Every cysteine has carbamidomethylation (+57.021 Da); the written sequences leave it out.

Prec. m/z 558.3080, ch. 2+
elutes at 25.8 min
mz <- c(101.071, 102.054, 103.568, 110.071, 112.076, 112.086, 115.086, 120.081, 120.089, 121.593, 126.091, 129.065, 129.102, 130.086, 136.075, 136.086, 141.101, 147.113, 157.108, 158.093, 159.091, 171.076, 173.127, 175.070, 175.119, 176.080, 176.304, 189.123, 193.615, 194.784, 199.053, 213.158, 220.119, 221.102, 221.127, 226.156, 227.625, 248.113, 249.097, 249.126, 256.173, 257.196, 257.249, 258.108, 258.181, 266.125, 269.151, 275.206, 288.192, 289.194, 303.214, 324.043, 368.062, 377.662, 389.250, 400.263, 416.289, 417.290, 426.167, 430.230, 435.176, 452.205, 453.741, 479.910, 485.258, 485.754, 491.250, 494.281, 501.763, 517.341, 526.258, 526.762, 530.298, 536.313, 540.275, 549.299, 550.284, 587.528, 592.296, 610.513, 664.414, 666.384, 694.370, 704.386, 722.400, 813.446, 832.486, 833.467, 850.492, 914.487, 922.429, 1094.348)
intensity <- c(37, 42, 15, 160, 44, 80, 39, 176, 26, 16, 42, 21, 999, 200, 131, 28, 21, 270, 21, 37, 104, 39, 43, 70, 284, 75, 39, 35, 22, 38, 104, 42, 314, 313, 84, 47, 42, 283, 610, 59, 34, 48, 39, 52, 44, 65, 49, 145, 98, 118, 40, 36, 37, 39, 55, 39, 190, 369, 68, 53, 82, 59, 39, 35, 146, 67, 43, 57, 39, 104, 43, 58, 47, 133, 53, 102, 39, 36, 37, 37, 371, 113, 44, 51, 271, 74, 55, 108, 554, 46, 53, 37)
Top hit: QHWFTIRK (confidence 99%)
Modifications: none | Formula: C53H78N16O11 | Calculated monoisotopic mass: 1114.6036 Da | Mass error: -1.9 ppm | Intensity explained: 48% | Bonds covered: 6 of 7 | Observed mass: 1114.601 Da
Explained peaks:
| m/z | ion |
|---|---|
| 101.071 | a1 |
| 110.071 | H immonium |
| 112.086 | R-NH3 immonium |
| 120.081 | F immonium |
| 129.102 | y1-H2O |
| 130.086 | y1-NH3 |
| 147.113 | y1 |
| 159.091 | W immonium |
| 248.113 | b2-H2O |
| 249.097 | b2-NH3 |
| 266.125 | b2 |
| 303.214 | y2 |
| 435.176 | b3-NH3 |
| 452.205 | b3 |
| 485.258 | b7 2+ |
| 494.281 | y7 2+ |
| 517.341 | y4 |
| 549.299 | p-H2O 2+ |
| 664.414 | y5 |
| 832.486 | y6-H2O |
| 833.467 | y6-NH3 |
| 850.492 | y6 |

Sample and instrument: Experimental condition: run type: standard. Fragmentation = HCD. Source: synthetic peptides.